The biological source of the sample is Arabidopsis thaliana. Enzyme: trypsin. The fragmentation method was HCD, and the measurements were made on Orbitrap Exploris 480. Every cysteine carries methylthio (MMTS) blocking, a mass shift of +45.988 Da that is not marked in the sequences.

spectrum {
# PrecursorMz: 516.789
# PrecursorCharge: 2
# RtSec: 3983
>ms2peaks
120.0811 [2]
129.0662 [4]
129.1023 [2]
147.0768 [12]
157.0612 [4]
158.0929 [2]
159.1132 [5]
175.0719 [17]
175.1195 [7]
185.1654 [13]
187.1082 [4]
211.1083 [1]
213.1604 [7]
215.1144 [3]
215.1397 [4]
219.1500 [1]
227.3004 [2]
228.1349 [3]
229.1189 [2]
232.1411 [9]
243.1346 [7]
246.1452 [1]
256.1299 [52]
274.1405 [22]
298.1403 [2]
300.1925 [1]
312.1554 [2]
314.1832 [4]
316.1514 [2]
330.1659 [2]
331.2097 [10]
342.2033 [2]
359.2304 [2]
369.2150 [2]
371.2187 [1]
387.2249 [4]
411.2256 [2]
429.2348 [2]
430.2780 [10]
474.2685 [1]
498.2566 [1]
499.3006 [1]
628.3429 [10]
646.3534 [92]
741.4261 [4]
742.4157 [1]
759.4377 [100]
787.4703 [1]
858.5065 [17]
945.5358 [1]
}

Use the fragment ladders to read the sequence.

Precursor m/z = 516.789, charge = 2+, neutral mass = 1031.563 Da.

Stepping through the y ions from the C-terminus, beginning from water plus a proton (19.018):
y1 175.1195: +156.1017 = R
y2 232.1411: +57.0216 = G
y3 331.2097: +99.0686 = V
y4 430.2780: +99.0683 = V
y6 646.3534: +216.0754 = a gap consistent with D + T, or E + S
y7 759.4377: +113.0843 = L/I
y8 858.5065: +99.0688 = V
y9 945.5358: +87.0293 = S
Delta (MH+ - last y): 87.03 = S

The b-ion series, read from the N-terminus, with a start of 1.007 (one proton):
b2 175.0719: +174.0646 = possibly S + S
b3 274.1405: +99.0686 = V
b4 387.2249: +113.0844 = L/I

Combined: SSVL{216.0754}VVGR. These steps give only the mass of each gap. Leu and Ile weigh the same, so both are written L.

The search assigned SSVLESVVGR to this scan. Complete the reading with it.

Gap 216.0754 -> ES (216.075)
Whole peptide: calculated 1031.561 Da, measured 1031.563.

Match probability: 99%
Identified fragments: 175.12 y1 +R, 232.14 y2 +G, 331.21 y3 +V, 430.28 y4 +V, 646.35 y6 +ES, 759.44 y7 +L, 858.51 y8 +V, 945.54 y9 +S, 175.07 b2 +SS, 274.14 b3 +V, 387.22 b4 +L, 158.09 y1-17, 215.11 y2-17, 314.18 y3-17, 499.30 y5-18, 628.34 y6-18, 741.43 y7-18, 742.42 y7-17, 371.22 y7-18^2+, 157.06 b2-18, 256.13 b3-18, 369.22 b4-18, 498.26 b5-18, 147.08 a2, 246.15 a3, 359.23 a4, 159.11 int(SV-28), 185.17 int(VL-28), 187.11 int(SV), 213.16 int(VL), 215.14 int(LE-28), 243.13 int(LE), 298.14 int(ESV-18), 300.19 int(SVL), 312.16 int(LES-18), 316.15 int(ESV), 330.17 int(LES), 342.20 int(VLE), 429.23 int(SVLE)